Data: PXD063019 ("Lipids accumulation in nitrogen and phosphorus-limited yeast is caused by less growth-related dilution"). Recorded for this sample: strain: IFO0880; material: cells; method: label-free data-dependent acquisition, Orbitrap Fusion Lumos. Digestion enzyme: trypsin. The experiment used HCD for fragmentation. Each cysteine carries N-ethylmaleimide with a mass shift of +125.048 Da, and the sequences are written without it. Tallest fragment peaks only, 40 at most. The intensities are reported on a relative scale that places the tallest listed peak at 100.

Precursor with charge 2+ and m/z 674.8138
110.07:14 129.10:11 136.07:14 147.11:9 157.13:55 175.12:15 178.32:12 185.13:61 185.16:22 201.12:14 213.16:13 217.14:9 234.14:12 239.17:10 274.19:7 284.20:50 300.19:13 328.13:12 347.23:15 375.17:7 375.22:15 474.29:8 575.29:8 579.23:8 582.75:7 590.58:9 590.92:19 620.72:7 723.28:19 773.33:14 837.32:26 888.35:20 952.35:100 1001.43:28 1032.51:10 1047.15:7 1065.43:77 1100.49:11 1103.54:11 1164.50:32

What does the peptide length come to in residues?
It has 12 residues.

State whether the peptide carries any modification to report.
Yes, this peptide carries oxidation on M10.

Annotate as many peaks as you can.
{"147.11": "y1+", "375.17": "y2+", "579.23": "y4+", "723.28": "y6+", "837.32": "y7+", "952.35": "y8+", "1065.43": "y9+", "1164.50": "y10+", "582.75": "y10++", "185.13": "b2+", "284.20": "b3+", "129.10": "y1-H2O+", "773.33": "y7-CH4SO+", "888.35": "y8-CH4SO+", "1001.43": "y9-CH4SO+", "1100.49": "y10-CH4SO+", "157.13": "a2+", "185.16": "int(LV-CO)", "213.16": "int(LV)"}

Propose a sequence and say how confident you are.
  ALVIDNGSGM[Oxidation]CK [99%]

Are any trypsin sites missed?
There are none.